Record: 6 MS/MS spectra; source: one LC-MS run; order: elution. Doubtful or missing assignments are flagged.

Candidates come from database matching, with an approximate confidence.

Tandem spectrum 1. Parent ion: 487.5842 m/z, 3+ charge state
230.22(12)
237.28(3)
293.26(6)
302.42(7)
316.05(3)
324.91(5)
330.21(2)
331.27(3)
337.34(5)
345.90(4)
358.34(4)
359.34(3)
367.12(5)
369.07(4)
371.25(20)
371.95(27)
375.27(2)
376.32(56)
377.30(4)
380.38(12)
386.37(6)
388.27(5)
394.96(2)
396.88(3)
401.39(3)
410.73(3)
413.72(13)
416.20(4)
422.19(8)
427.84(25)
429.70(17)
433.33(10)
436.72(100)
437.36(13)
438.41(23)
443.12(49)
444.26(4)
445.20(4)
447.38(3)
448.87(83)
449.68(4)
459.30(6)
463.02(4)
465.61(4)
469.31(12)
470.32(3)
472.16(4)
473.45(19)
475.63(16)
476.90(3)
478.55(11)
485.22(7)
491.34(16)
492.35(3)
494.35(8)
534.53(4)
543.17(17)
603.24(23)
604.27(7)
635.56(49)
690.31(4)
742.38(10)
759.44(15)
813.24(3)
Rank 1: (+229.16)-SASQSS(+79.97)LDK(+229.16) (prob. 0.98)
Calculated mass: 1459.7325 Da | Neutral mass: 1459.731 Da
Fragment ions: 436.72 = b7-H3PO4++, 376.32 = y1+, 603.24 = b4+, 543.17 = b8++, 491.34 = y2+, 759.44 = b6-H3PO4+, 380.38 = b6-H3PO4++, 386.37 = y4++, 388.27 = b2+, 690.31 = b5+, 377.30 = y1+ 13C, 492.35 = y2+ 13C, 447.38 = a3+

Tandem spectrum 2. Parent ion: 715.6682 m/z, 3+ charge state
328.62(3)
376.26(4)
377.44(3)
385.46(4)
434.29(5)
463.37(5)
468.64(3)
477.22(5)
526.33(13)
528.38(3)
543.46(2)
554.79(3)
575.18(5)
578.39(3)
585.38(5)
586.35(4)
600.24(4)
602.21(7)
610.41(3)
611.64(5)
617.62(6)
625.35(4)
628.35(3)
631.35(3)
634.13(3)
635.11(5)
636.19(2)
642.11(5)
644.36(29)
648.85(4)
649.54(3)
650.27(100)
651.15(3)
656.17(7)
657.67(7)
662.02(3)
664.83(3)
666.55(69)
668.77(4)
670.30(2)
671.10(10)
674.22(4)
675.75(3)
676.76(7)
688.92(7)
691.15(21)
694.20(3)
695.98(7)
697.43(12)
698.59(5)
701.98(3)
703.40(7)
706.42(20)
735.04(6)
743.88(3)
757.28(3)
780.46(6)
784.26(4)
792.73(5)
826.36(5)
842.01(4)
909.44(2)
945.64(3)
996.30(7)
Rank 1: (+229.16)-K(+229.16)S(+79.97)LS(+79.97)DSESDDSK(+229.16) (prob. 0.98)
Calculated mass: 2143.9896 Da | Neutral mass: 2143.983 Da
Fragment ions: 526.33 = b5-H3PO4++, 780.46 = y5+, 463.37 = y2+, 376.26 = y1+, 578.39 = y3+, 909.44 = y6+

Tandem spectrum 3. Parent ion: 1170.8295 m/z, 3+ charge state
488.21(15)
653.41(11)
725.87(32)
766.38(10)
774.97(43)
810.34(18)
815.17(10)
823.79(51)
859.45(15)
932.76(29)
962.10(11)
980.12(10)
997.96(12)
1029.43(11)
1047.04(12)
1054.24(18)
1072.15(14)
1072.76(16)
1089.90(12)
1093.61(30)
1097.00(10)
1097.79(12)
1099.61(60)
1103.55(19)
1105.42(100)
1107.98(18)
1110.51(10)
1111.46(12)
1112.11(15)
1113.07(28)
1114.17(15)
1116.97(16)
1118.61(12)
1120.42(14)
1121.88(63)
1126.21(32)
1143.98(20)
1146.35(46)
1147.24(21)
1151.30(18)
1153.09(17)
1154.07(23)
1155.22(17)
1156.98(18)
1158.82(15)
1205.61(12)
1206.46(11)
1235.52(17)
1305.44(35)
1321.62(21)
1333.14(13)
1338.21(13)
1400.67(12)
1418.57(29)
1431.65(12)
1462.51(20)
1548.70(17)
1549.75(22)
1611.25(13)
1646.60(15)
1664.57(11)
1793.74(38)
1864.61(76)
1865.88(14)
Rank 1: (+229.16)-SGEDESQEDVLMDEAPSNLS(+79.97)QAS(+79.97)TLQANR (prob. 0.30); (+229.16)-SGEDESQEDVLMDEAPS(+79.97)NLSQAS(+79.97)TLQANR (prob. 0.30); (+229.16)-SGEDESQEDVLMDEAPSNLS(+79.97)QAST(+79.97)LQANR (prob. 0.15); (+229.16)-SGEDESQEDVLMDEAPS(+79.97)NLSQAST(+79.97)LQANR (prob. 0.10)
Neutral mass: 3509.467 Da
Fragment ions, assuming the first: 1864.61 = b15+, 823.79 = y14++, 774.97 = y14-H3PO4++, 1793.74 = b14+, 1305.44 = b10+, 932.76 = b15++ or y17-H3PO4++, 1418.57 = b11+, 1549.75 = b12+ or y13+, 1321.62 = b22++, 1462.51 = y12+, 1143.98 = y20-H2O++, 1103.55 = y19++, 810.34 = y15-H3PO4++, 1548.70 = y28-H3PO4++ or y14-H3PO4+, 1153.09 = y20++, 1235.52 = y10+, 488.21 = y4+, 1646.60 = y14+ or b13-H2O+, 859.45 = y15++, 1047.04 = y18++, 1400.67 = b11-H2O+, 997.96 = y18-H3PO4++, 653.41 = b10++, 1664.57 = b13+

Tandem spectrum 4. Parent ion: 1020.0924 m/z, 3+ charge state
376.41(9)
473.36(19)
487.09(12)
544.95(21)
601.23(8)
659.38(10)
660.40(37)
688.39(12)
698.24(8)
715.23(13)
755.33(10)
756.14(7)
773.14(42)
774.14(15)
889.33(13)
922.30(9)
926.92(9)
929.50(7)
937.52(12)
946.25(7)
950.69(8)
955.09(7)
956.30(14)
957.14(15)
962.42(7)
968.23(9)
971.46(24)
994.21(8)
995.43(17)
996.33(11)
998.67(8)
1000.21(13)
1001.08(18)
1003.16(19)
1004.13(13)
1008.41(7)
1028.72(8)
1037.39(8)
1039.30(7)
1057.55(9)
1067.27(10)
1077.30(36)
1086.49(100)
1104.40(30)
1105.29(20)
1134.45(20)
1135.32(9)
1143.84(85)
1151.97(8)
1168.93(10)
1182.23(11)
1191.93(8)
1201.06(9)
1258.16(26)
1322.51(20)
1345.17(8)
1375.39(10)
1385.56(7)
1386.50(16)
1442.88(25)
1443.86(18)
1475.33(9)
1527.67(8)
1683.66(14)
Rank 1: (+42.01)-MNQEDLDPDS(+79.97)TTDVGDVTNTEEELIR (prob. 0.60); (+42.01)-MNQEDLDPDST(+79.97)TDVGDVTNTEEELIR (prob. 0.15); (+42.01)-MNQEDLDPDSTT(+79.97)DVGDVTNTEEELIR (prob. 0.15)
Neutral mass: 3057.255 Da
Fragment ions, assuming the first: 1143.84 = y20++, 773.14 = b6+, 1104.40 = y9+, 1442.88 = y25++ or b25++, 544.95 = b4+, 1322.51 = y23++, 1105.29 = y9+ 13C, 1134.45 = y20-H2O++, 1003.16 = y8+, 1386.50 = y24++ or b24++, 774.14 = b6+ 13C, 1683.66 = b14+, 1004.13 = y8+ 13C, 889.33 = y7+, 688.39 = y12++, 659.38 = y5+, 1375.39 = y12+, 968.23 = b8-NH3+, 1037.39 = y18++, 1151.97 = b21-H3PO4++

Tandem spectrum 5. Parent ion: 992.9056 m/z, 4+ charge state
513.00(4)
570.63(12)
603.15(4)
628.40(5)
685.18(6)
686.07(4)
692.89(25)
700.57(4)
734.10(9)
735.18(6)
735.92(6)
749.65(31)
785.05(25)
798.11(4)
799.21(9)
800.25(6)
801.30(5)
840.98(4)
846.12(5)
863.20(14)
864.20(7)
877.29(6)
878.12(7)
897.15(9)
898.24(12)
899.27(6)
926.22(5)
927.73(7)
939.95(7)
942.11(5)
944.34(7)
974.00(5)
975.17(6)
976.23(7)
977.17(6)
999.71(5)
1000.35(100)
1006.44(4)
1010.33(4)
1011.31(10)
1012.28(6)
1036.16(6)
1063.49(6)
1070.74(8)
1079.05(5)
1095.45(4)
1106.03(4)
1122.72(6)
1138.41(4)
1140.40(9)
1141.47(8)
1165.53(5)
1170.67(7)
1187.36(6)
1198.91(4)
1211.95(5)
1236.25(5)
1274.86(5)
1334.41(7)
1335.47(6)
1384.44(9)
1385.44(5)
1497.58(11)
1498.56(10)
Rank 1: (+229.16)-T(+79.97)AESSLLEDEIAQGEELDS(+79.97)LDGGDEIENNENDE (prob. 0.30); (+229.16)-TAES(+79.97)SLLEDEIAQGEELDS(+79.97)LDGGDEIENNENDE (prob. 0.30); (+229.16)-TAESS(+79.97)LLEDEIAQGEELDS(+79.97)LDGGDEIENNENDE (prob. 0.25)
Neutral mass: 3967.593 Da
Fragment ions, assuming the first: 749.65 = b11++, 692.89 = b10++, 785.05 = b5+ or b12++, 863.20 = y7+, 570.63 = b8++, 898.24 = b6+, 1497.58 = b11+, 1011.31 = b7+, 1498.56 = b11+ 13C, 1384.44 = b10+, 1140.40 = b8+, 734.10 = y6+, 1334.41 = y12+, 864.20 = y7+ 13C, 976.23 = y8+, 1335.47 = y12+ 13C, 1012.28 = b7+ 13C, 899.27 = b6+ 13C, 1385.44 = b10+ 13C, 846.12 = y7-NH3+, 1006.44 = b16++

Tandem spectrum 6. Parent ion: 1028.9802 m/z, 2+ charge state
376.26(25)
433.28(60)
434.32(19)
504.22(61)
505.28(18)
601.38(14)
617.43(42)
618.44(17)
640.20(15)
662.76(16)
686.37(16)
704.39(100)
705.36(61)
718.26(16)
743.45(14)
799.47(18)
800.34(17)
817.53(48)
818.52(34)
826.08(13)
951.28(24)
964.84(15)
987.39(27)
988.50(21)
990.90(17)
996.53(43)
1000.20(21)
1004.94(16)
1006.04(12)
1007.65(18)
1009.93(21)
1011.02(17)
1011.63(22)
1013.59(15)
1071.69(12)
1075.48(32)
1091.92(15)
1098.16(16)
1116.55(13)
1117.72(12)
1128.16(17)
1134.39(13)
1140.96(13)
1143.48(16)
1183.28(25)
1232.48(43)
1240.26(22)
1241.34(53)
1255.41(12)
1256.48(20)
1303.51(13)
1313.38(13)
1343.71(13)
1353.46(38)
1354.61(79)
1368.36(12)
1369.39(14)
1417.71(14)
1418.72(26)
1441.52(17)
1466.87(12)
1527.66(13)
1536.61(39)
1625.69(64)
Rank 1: (+42.01)-SDS(+79.97)DLGEDEGLLSLAGK(+229.16) (prob. 0.55); (+42.01)-S(+79.97)DSDLGEDEGLLSLAGK(+229.16) (prob. 0.45)
Neutral mass: 2055.946 Da
Fragment ions, assuming the first: 704.39 = y5+, 504.22 = y3+, 433.28 = y2+, 817.53 = y6+, 617.43 = y4+, 1353.46 = b12+, 376.26 = y1+, 1240.26 = b11+, 434.32 = y2+ 13C, 505.28 = y3+ 13C, 799.47 = y6-H2O+, 618.44 = y4+ 13C, 686.37 = y5-H2O+, 640.20 = b5+, 1417.71 = y12+, 1343.71 = y11-NH3+, 1116.55 = y9+, 826.08 = b7+, 1255.41 = b12-H3PO4+

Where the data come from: Sample species: Homo sapiens. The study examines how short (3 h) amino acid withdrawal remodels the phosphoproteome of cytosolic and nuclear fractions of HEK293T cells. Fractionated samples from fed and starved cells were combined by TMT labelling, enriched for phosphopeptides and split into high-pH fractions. Digestion: trypsin. Spectra were acquired by CID fragmentation; the instrument was Orbitrap Fusion Lumos. Expect fragment mass errors of up to 0.5 m/z.